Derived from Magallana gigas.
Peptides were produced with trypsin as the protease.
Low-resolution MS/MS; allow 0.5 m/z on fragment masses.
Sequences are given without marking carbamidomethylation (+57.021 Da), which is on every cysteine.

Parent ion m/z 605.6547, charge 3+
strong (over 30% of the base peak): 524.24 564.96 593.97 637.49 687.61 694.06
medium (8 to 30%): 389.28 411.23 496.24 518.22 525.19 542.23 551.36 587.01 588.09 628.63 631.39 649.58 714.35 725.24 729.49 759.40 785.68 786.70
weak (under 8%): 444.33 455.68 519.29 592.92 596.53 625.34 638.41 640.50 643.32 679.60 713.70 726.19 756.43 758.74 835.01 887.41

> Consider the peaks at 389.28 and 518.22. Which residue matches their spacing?
Difference 128.94, in line with glutamate (E) (residue mass 129.04).

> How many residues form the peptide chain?
Peptide length = 16 residues.

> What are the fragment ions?
637.49 is y11 2+, 524.24 is b5-H2O, 694.06 is y12 2+, 587.01 is y10 2+, 389.28 is y3, 518.22 is y4, 411.23 is b4-H2O, 729.49 is y13 2+, 542.23 is b5, 631.39 is y5, 759.40 is y6, 551.36 is y9 2+, 714.35 is b7, 649.58 is b12 2+, 525.19 is b5-H2O M+1, 643.32 is b6, 592.92 is b11 2+, 625.34 is b6-H2O, 887.41 is y7, 640.50 is b12-H2O 2+, 444.33 is y7 2+, 519.29 is y4 M+1

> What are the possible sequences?
ELDAITATLQQLENQK
Assignment confidence: 0.99

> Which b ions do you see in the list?
b5, b6, b7, b11 and b12.